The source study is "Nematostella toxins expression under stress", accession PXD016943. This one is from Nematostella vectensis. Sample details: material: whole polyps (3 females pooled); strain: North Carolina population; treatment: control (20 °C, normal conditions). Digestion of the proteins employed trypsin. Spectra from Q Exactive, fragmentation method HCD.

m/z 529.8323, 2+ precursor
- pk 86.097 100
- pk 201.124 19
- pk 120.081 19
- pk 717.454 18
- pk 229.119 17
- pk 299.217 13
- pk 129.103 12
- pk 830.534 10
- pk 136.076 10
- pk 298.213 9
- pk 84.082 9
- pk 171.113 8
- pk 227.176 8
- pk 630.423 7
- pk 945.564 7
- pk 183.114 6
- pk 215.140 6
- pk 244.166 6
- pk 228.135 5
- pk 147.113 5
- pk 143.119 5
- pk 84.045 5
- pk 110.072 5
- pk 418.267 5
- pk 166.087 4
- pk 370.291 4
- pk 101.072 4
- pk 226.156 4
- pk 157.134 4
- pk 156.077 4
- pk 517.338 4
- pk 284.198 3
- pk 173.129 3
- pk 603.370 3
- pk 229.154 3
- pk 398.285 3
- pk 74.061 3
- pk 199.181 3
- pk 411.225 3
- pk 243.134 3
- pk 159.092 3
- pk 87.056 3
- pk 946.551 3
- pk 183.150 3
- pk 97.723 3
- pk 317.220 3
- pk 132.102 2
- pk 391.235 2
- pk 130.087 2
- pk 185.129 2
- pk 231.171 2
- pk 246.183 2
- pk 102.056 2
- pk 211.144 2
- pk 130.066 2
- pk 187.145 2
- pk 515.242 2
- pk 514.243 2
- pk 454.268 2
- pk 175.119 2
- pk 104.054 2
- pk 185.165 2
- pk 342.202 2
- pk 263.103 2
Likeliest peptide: LDISLVTAVK [99%]
PTMs: none; Elemental formula: C48H87N11O15; Monoisotopic mass: 1057.6383 Da; Error: +11.1 ppm; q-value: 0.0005; Protein's organism: Nematostella vectensis; Neutral mass: 1057.650 Da; Cleavage: one end was not made by the enzyme; Stretches of unproven order: none
Annotation:
- pk 86.097 100 immonium L/I
- pk 201.124 19 a2
- pk 120.081 19 ?
- pk 717.454 18 y7
- pk 229.119 17 b2
- pk 299.217 13 ?
- pk 129.103 12 y1-H2O
- pk 830.534 10 y8
- pk 136.076 10 ?
- pk 298.213 9 ?
- pk 84.082 9 immonium K-NH3
- pk 171.113 8 int(AV)
- pk 227.176 8 ?
- pk 630.423 7 y6
- pk 945.564 7 y9
- pk 183.114 6 ?
- pk 215.140 6 ?
- pk 244.166 6 ?
- pk 228.135 5 ?
- pk 147.113 5 y1
- pk 143.119 5 int(AV-CO)
- pk 84.045 5 ?
- pk 110.072 5 ?
- pk 418.267 5 y4
- pk 166.087 4 ?
- pk 370.291 4 ?
- pk 101.072 4 ?
- pk 226.156 4 ?
- pk 157.134 4 ?
- pk 156.077 4 ?
- pk 517.338 4 y5
- pk 284.198 3 ?
- pk 173.129 3 ?
- pk 603.370 3 ?
- pk 229.154 3 y2-NH3
- pk 398.285 3 ?
- pk 74.061 3 immonium T
- pk 199.181 3 ?
- pk 411.225 3 b4-H2O
- pk 243.134 3 ?
- pk 159.092 3 ?
- pk 87.056 3 ?
- pk 946.551 3 ?
- pk 183.150 3 ?
- pk 97.723 3 ?
- pk 317.220 3 y3
- pk 132.102 2 ?
- pk 391.235 2 ?
- pk 130.087 2 y1-NH3
- pk 185.129 2 ?
- pk 231.171 2 ?
- pk 246.183 2 y2
- pk 102.056 2 ?
- pk 211.144 2 ?
- pk 130.066 2 ?
- pk 187.145 2 ?
- pk 515.242 2 ?
- pk 514.243 2 ?
- pk 454.268 2 ?
- pk 175.119 2 ?
- pk 104.054 2 ?
- pk 185.165 2 ?
- pk 342.202 2 b3
- pk 263.103 2 ?